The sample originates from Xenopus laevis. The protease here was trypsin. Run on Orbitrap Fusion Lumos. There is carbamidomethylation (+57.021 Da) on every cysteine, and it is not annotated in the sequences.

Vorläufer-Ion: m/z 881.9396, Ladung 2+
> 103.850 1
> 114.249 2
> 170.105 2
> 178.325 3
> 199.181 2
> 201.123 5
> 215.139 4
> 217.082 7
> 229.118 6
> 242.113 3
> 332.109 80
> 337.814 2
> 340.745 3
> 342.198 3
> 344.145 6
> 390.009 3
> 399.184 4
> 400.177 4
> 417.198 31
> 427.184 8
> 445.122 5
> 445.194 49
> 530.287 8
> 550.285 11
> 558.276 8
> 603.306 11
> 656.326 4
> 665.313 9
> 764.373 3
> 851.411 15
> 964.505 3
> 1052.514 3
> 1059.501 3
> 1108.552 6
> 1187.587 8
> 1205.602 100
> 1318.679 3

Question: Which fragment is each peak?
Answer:
550.285	y5
665.313	y6
764.373	y7
851.411	y8
964.505	y9
1108.552	y11
1205.602	y12
603.306	y12 2+
1318.679	y13
217.082	b2
332.109	b3
445.194	b4
558.276	b5
417.198	y8-H2O 2+
1187.587	y12-H2O
427.184	b4-H2O
201.123	internal-SL
229.118	internal-DL
242.113	internal-PGS
344.145	internal-DDL

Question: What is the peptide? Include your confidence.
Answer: TDDLIPGSLSVDSTQSK
Reliability: almost certain

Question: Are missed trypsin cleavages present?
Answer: No, none.